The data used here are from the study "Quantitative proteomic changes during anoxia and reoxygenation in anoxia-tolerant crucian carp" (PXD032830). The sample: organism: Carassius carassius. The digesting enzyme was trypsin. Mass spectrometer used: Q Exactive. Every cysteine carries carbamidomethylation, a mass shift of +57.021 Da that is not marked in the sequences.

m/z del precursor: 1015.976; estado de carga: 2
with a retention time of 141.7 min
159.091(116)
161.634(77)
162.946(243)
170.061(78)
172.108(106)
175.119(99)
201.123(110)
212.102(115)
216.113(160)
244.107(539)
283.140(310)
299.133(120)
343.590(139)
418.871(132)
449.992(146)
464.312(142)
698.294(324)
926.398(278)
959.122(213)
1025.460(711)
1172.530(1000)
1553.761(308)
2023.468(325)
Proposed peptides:
1) GWFSPGQVFVLDEYCAR	90%
PTMs: only the fixed ones | Molecular formula: C94H131N23O26S | Bonds covered: 7 of 16 | Measured neutral mass: 2029.937 Da | Cleavage: one end was not made by the enzyme
Explained peaks: imm. W 159.09 | y1 175.12 | a2 216.11 | b2 244.11 | internal PGQ 283.14 | y5 698.29 | y7 926.40 | y8 1025.46 | y9 1172.53 | y13 1553.76